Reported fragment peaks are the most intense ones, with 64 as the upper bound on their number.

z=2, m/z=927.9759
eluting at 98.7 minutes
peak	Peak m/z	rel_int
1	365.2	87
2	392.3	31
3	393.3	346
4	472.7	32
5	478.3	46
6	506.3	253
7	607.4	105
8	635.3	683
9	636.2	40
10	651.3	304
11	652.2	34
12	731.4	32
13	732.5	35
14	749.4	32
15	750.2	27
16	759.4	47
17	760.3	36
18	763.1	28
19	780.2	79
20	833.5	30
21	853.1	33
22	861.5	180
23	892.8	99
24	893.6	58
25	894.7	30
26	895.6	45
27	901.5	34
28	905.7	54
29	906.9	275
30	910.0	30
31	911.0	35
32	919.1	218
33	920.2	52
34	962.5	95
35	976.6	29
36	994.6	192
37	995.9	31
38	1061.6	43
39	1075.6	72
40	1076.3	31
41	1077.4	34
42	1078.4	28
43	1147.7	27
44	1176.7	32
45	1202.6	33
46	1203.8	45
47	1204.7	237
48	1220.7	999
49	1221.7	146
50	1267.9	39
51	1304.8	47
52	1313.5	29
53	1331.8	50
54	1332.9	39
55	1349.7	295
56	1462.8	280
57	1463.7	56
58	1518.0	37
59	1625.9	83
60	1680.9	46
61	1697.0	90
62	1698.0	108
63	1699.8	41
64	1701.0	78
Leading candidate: [+229.1629]-YIEPETLEGANAYR (near certain, 99%)
Modifications: a TMT 6/10/11-plex tag on the N-terminus; Intensity explained: 72%; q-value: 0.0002; From protein: Ubiquitin carboxyl-terminal hydrolase 13 (PAPYR_10746, A0ABQ8U731); Protein positions: 469-482; Measured neutral mass: 1853.937 Da
Interpreted peaks:
| m/z | ion |
|---|---|
| 651.3 | y6 |
| 994.6 | y9 |
| 1220.7 | y11 |
| 1349.7 | y12 |
| 1462.8 | y13 |
| 393.3 | b1 |
| 506.3 | b2 |
| 635.3 | b3 |
| 732.5 | b4 |
| 861.5 | b5 |
| 962.5 | b6 |
| 1075.6 | b7 |
| 1204.7 | b8 |
| 1680.9 | b13 |
| 392.3 | y3-NH3 |
| 976.6 | y9-H2O |
| 1202.6 | y11-H2O |
| 365.2 | a1 |
| 478.3 | a2 |
| 607.4 | a3 |
| 833.5 | a5 |
| 1176.7 | a8 |
| 919.1 | precursor-H2O++ |
| 636.2 | b3 M+1 |
| 652.2 | y6 M+1 |
| 1221.7 | y11 M+1 |
| 1463.7 | y13 M+1 |

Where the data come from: Material from Paratrimastix pyriformis was analysed. Experimental condition: material: cells; tmt channels: differential centrifugation subcellular fractions (LOPIT). Digestion protease: trypsin. Fragmentation: CID; instrument: Orbitrap Fusion. Fragment masses are of low resolution, good to about 0.5 m/z.